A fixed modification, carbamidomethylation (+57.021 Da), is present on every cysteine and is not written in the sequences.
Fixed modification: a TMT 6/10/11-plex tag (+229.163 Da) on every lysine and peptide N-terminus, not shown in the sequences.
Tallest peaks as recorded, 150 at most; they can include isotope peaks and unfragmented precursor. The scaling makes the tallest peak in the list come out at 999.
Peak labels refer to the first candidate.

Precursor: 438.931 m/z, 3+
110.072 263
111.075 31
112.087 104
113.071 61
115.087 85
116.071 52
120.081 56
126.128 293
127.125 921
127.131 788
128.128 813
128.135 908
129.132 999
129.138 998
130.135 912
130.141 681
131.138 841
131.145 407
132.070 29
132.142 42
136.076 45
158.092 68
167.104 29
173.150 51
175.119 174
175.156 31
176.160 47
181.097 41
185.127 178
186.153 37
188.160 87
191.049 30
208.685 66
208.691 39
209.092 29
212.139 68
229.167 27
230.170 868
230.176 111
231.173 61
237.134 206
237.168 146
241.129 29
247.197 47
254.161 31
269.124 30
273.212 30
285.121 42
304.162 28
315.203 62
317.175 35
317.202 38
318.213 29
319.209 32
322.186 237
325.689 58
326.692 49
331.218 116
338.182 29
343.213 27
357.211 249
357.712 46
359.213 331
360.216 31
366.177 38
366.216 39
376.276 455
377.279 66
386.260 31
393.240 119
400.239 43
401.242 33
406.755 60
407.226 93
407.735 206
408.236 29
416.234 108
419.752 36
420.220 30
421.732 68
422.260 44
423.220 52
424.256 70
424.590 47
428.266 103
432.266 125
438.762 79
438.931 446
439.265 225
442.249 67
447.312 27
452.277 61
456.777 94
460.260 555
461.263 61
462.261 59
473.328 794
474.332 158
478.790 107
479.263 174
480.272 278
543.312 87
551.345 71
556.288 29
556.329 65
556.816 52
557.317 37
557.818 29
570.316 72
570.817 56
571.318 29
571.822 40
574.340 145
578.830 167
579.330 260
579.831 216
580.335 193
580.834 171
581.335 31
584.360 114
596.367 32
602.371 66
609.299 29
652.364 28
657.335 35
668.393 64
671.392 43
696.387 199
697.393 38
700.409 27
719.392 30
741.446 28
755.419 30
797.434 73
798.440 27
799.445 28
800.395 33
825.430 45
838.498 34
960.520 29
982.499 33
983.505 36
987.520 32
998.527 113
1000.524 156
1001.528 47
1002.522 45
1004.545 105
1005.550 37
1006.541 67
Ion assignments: 129.132 (tag reporter); 129.138 (tag reporter); 127.125 (tag reporter); 130.135 (tag reporter); 128.135 (tag reporter); 230.170 (intact tag); 131.138 (tag reporter); 128.128 (tag reporter); 473.328 (y(2)+); 127.131 (tag reporter); 130.141 (tag reporter); 460.260 (b(2)+); 376.276 (y(1)+); 438.931 (precursor+++); 131.145 (tag reporter); 359.213 (b(1)+); 126.128 (tag reporter); 357.211 (b(4)++); 439.265 (precursor+++ isotope); 696.387 (b(4)-NH3+); 474.332 (y(2)+ isotope); 237.168 (y(2)++); 432.266 (a(2)+); 331.218 (a(1)+); 584.360 (y(3)-H2O+); 478.790 (y(6)++); 112.087 (R-NH3 immonium); 428.266 (y(5)++); 421.732 (b(5)++); 442.249 (b(2)-H2O+); 602.371 (y(3)+); 377.279 (y(1)+ isotope); 231.173 (intact tag isotope); 461.263 (b(2)+ isotope); 357.712 (b(4)++ isotope); 825.430 (b(5)-NH3+); 132.142 (tag reporter isotope); 697.393 (b(4)-NH3+ isotope); 419.752 (y(5)-NH3++); 838.498 (y(5)-NH3+); 360.216 (b(1)+ isotope); 741.446 (y(4)-NH3+)
Putative IDs:
1. ETPREPK 98%
PTMs: only the fixed ones | Intensity explained: 66% | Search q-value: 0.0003 | Species: Homo sapiens | Order not fixed by the main ion series: P3-R4

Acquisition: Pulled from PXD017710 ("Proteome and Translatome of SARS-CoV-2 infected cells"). The biological material was derived from Homo sapiens. Sample details: run type: fraction series; material: cells; fraction: 3. Proteins were digested with trypsin. Setup: Q Exactive HF, HCD.